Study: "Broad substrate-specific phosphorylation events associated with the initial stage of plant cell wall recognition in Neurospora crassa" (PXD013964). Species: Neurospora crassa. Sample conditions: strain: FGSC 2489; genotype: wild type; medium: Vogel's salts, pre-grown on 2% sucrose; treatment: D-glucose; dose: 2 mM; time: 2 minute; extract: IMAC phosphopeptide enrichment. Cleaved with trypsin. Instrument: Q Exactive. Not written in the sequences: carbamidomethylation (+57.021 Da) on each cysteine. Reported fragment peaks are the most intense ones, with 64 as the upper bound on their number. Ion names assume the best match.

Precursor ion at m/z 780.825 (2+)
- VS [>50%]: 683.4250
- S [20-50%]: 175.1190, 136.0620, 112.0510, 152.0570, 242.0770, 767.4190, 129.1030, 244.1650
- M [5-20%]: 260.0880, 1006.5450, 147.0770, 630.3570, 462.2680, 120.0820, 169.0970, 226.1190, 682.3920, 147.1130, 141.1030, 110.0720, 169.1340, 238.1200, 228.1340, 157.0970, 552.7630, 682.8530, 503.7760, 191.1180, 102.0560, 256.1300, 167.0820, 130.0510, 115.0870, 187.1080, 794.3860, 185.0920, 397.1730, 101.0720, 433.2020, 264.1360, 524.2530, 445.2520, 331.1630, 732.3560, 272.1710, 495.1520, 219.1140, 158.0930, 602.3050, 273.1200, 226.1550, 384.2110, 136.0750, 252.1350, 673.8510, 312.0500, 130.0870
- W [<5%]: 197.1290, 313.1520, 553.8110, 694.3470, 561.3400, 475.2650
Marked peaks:
- y1, 175.1190
- y4, 462.2680
- y5, 561.3400
- y7^2, 433.2020
- b3, 260.0880
- y1-NH3, 158.0930
- y6-H3PO4, 630.3570
- y7-H3PO4, 767.4190
- y7-H3PO4^2, 384.2110
- y9-H3PO4^2, 524.2530
- y10-H3PO4^2, 552.7630
- y11-H3PO4^2, 602.3050
- b3-H2O, 242.0770
- Imm-H, 110.0720
What it could be:
1) GSDVGS(ph)IHS(ph)VSSIR (very high)
Mods: phosphorylation on S6 and phosphorylation on S9; Molecular formula: C57H99N19O28P2; Monoisotopic mass: 1559.6382 Da; Matched intensity: 24%; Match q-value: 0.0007; Source protein: Leucine Rich Repeat domain-containing protein (NCU00046, U9WGL9); Location: 149-162; Stretches of unproven order: G1-D3, V4-I7, H8-S9, S11-I13